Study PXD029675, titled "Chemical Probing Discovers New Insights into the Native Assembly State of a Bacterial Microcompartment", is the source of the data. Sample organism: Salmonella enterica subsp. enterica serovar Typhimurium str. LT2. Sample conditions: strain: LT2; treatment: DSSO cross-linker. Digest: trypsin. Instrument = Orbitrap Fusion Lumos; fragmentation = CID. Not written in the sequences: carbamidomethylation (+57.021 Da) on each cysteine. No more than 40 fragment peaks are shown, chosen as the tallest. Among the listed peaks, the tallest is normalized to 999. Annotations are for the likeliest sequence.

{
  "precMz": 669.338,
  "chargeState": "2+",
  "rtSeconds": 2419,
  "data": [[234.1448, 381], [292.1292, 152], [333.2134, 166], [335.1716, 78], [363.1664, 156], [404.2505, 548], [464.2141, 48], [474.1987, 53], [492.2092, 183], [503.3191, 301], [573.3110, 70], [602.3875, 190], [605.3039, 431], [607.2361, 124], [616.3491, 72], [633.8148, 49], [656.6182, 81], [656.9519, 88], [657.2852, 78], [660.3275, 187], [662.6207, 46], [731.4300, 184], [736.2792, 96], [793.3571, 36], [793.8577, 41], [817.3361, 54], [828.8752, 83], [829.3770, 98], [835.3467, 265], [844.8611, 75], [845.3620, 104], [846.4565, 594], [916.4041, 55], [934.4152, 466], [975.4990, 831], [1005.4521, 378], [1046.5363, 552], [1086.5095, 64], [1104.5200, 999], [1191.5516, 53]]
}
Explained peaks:
y2	234.1448
b3	292.1292
y3	333.2134
a4	335.1716
b4	363.1664
y4	404.2505
a5	464.2141
b5-H2O	474.1987
b5	492.2092
y5	503.3191
y6	602.3875
b6	607.2361
p-H2O++	660.3275
y7	731.4300
b7	736.2792
b8-H2O	817.3361
b8	835.3467
y8	846.4565
b9-H2O	916.4041
b9	934.4152
y9	975.4990
b10	1005.4521
y10	1046.5363
b11-H2O	1086.5095
b11	1104.5200
b12	1191.5516
Likeliest peptide: SGFAEDEVVAVSK
Assignment confidence: 0.99
Next best: -
Molecular formula: C58H92N14O22; Matched intensity: 84%; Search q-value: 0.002